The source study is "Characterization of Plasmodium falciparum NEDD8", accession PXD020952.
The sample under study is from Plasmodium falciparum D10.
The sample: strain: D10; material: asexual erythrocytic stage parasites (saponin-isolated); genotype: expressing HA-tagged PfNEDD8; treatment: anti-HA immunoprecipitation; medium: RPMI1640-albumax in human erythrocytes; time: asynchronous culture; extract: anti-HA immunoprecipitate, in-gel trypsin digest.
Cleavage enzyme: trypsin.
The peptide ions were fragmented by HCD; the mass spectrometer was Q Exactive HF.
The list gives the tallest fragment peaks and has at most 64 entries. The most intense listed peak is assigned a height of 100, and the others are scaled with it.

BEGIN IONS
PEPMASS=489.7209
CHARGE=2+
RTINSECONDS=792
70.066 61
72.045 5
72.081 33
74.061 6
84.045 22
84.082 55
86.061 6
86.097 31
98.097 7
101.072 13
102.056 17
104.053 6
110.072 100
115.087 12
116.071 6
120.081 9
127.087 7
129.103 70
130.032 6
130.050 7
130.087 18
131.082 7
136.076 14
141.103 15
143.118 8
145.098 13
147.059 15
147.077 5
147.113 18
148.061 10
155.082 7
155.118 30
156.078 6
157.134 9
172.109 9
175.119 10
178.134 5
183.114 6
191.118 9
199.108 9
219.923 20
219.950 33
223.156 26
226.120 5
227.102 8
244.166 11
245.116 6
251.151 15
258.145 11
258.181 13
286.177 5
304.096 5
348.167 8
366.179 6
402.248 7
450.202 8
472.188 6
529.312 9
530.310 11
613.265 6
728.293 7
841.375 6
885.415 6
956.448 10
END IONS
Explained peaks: {"y1": 147.113, "y3": 450.202, "y4": 613.265, "y5": 728.293, "y6": 841.375, "b2": 251.151, "b3": 366.179, "y1-H2O": 129.103, "y1-NH3": 130.087, "y2-H2O": 258.145, "b3-H2O": 348.167, "a2": 223.156, "E-H2O immonium": 84.045, "K-NH3 immonium": 84.082, "L/I immonium": 86.097, "E immonium": 102.056, "H immonium": 110.072, "Y immonium": 136.076}
Peptide call: HLDYC[+71.0371]EK
Probability: 75%
Alternative assignments: another sequence or form (confidence 25%)